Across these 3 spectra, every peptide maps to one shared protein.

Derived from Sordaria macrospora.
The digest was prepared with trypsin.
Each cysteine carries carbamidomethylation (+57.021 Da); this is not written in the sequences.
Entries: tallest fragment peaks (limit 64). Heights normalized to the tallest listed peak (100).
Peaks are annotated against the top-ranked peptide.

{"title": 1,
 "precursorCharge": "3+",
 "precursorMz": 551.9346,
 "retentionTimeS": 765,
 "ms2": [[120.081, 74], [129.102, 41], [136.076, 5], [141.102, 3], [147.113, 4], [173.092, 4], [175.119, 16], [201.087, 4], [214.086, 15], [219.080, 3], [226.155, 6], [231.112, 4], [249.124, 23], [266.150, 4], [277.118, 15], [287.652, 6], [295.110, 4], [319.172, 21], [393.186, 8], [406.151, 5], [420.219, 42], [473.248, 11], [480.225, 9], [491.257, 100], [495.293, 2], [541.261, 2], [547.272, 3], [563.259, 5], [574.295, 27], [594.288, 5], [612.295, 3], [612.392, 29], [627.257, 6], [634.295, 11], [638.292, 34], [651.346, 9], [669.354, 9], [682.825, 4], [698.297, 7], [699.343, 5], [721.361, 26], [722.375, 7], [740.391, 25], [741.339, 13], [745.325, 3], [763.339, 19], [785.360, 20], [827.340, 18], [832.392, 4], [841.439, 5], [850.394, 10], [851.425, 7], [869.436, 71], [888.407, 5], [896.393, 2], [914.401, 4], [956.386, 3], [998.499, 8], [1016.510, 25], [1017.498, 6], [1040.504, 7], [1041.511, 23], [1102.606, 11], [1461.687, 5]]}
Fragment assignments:
120.08 → F immonium
173.09 → int AT
175.12 → y(1)
201.09 → int AE
219.08 → int M[+15.9949]A
226.16 → b(2)
249.12 → int EF-28
266.15 → int PPA
277.12 → int EF
295.11 → int FM[+15.9949]
319.17 → y(3)
393.19 → y(7)^2
420.22 → y(4)
473.25 → y(5)-18
491.26 → y(5)
495.29 → b(5)
541.26 → int PPATSS
574.30 → y(6)-64
638.29 → y(6)
651.35 → b(7)-18
669.35 → b(7)
721.36 → y(7)-64
740.39 → b(8)
785.36 → y(7)
841.44 → a(9)
851.43 → b(9)-18
869.44 → b(9)
896.39 → y(8)-18
914.40 → y(8)
998.50 → b(10)-18
1016.51 → b(10)
1461.69 → y(15)-64
Candidate peptides: {"KPPATSSAEFM[+15.9949]ATGSR": "99%"}

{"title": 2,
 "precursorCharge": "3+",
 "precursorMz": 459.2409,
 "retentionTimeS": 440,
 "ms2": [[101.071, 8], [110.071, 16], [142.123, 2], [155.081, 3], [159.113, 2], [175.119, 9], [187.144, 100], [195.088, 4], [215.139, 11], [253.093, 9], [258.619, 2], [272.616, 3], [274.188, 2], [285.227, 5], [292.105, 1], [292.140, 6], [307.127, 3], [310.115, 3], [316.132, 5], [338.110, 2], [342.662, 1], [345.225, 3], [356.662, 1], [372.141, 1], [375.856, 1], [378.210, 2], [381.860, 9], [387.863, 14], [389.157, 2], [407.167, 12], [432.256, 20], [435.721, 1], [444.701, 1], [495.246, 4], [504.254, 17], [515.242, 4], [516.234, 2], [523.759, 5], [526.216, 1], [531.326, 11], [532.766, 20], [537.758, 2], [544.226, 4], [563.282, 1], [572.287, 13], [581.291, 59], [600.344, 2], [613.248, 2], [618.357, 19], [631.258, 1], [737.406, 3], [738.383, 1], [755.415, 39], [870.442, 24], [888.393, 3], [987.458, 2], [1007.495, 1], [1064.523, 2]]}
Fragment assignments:
110.07 → H immonium
155.08 → int PG
175.12 → y(1)
187.14 → a(2)
195.09 → int GH
215.14 → b(2)
253.09 → int HD
274.19 → y(2)
292.14 → int PGH
310.12 → int GHD
345.23 → y(3)
378.21 → y(7)^2
387.86 → y(11)^3
407.17 → int PGHD
432.26 → y(4)
435.72 → y(8)^2
495.25 → y(9)-18^2
504.25 → y(9)^2
523.76 → y(10)-18^2
531.33 → y(5)
532.77 → y(10)^2
544.23 → int PGHDH
572.29 → y(11)-18^2
581.29 → y(11)^2
600.34 → y(6)-18
618.36 → y(6)
631.26 → int PGHDHS
737.41 → y(7)-18
738.38 → y(7)-17
755.42 → y(7)
870.44 → y(8)
1007.50 → y(9)
1064.52 → y(10)
Candidate peptides: {"TLPGHDHSVSAVR": "99%"}

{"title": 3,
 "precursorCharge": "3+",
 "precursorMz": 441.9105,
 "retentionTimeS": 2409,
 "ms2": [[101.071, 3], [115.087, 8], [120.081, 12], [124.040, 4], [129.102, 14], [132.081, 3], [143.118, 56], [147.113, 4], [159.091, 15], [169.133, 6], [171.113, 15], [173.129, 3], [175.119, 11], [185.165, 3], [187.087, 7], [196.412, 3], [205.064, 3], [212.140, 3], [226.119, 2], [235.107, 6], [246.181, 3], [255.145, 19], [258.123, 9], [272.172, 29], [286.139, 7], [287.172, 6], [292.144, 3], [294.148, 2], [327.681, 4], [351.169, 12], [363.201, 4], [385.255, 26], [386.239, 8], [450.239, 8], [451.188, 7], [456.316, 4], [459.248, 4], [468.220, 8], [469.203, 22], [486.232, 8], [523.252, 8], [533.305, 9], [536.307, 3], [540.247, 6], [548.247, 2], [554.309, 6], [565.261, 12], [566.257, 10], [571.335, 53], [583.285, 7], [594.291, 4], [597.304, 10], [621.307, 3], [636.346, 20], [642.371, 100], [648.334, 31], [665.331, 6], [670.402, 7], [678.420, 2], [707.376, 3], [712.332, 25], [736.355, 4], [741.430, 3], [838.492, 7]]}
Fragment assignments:
101.07 → a(1)
143.12 → int VA-28
159.09 → W immonium
171.11 → int VA
175.12 → y(1)
235.11 → b(4)-17^2
255.15 → y(2)-17
258.12 → int AW
272.17 → y(2)
292.14 → b(5)^2
385.26 → y(3)
468.22 → b(4)-18
469.20 → b(4)-17
486.23 → b(4)
554.31 → y(4)-17
566.26 → b(5)-17
571.34 → y(4)
583.29 → b(5)
642.37 → y(5)
665.33 → b(6)-17
736.36 → b(7)-17
838.49 → y(7)
Candidate peptides: {"QNKDPVAWLPR": "99%"}

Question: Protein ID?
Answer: Nuclear distribution protein PAC1 (PAC1, A0A8S8ZPS6).

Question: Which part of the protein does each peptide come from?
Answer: QNKDPVAWLPR (101-111), TLPGHDHSVSAVR (204-216), KPPATSSAEFMATGSR (321-336).

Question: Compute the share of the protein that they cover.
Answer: The peptides cover 40 of the 460 residues, i.e. 9%.